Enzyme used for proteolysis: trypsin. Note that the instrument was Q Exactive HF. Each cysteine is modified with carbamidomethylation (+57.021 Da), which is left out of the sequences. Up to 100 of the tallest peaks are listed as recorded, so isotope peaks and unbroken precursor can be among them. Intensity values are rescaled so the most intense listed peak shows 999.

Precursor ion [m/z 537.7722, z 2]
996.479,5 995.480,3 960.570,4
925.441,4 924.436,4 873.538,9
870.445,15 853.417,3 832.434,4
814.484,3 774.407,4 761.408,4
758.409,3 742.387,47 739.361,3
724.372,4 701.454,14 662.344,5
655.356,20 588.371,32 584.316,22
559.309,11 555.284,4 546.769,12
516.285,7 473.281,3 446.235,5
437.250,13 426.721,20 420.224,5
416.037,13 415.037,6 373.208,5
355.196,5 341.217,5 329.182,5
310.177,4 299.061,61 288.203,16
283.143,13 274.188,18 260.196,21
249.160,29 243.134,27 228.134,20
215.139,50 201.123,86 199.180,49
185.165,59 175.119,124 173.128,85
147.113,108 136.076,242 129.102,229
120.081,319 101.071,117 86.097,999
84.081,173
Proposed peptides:
  GFQSAFYVR (secure, 99%)
Chemical formula: C51H71N13O13 | Mass error: +0.4 ppm | Backbone bonds with an ion: 7 of 8 | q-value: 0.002 | Measured neutral mass: 1073.530 Da | Residues whose order the peaks leave open: G1-F2
Peak annotations:
175.12 y1
274.19 y2
437.25 y3
584.32 y4
655.36 y5
742.39 y6
870.45 y7
420.22 y3-NH3
724.37 y6-H2O
853.42 y7-NH3
426.72 y7-H2O++
101.07 immonium Q
120.08 immonium F
136.08 immonium Y